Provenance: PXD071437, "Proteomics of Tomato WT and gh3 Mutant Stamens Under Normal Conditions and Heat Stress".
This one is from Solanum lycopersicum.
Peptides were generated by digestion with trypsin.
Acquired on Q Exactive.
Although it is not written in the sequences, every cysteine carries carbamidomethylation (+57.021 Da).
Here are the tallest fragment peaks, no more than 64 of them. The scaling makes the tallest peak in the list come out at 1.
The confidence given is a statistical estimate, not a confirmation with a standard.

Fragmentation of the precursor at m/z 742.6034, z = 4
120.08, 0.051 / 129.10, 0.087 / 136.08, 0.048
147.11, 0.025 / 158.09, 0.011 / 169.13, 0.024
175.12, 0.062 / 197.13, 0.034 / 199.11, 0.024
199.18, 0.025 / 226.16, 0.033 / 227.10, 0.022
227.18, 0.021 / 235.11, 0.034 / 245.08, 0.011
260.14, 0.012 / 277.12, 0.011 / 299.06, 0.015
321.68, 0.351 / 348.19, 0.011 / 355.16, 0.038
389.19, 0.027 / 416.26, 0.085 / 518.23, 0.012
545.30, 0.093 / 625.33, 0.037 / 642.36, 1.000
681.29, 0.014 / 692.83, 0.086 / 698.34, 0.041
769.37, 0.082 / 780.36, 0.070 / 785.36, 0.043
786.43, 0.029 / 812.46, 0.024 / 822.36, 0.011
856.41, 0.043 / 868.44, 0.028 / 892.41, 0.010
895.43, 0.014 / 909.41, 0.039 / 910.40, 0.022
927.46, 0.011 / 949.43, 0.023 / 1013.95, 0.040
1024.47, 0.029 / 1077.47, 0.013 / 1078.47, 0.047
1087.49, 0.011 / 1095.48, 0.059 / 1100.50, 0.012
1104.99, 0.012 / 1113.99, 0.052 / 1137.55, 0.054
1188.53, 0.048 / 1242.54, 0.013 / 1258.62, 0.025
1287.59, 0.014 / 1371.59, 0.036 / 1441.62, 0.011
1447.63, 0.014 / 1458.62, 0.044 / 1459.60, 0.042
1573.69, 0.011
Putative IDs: {"MKEEYVEGEFESPKVDEEAVPEQLR": "firm, 99%"}
Mods: none; Chemical formula: C129H199N31O47S; Calculated mass: 2966.3855 Da; Precursor error: -0.3 ppm; Matched intensity: 73%; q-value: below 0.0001; Taxon: Solanum lycopersicum; Precursor neutral mass: 2966.384 Da; Residues the ladder does not order: M1-K2, G8-E9, E11-S12, P13-D16, Q23-L24
Fragment ions: 175.12 (y1 +R), 416.26 (y3 +QL), 545.30 (y4 +E), 642.36 (y5 +P), 321.68 (y5^2+), 812.46 (y7 +AV), 260.14 (b2 +MK), 389.19 (b3 +E), 518.23 (b4 +E), 681.29 (b5 +Y), 780.36 (b6 +V), 909.41 (b7 +E), 1095.48 (b9 +GE), 1242.54 (b10 +F), 1458.62 (b12 +ES), 949.43 (b16^2+), 1013.95 (b17^2+ +E), 1078.47 (b18^2+ +E), 1113.99 (b19^2+ +A), 158.09 (y1-NH3), 625.33 (y5-NH3), 1077.47 (b9-H2O), 1104.99 (b19-H2O^2+), 169.13 (int VP-CO), 197.13 (int VP), 199.11 (int PE-CO), 226.16 (int PK), 227.10 (int PE), 245.08 (int DE), 277.12 (int EF), 355.16 (int PEQ), 698.34 (int PKVDEE), 120.08 (imm(F)), 136.08 (imm(Y))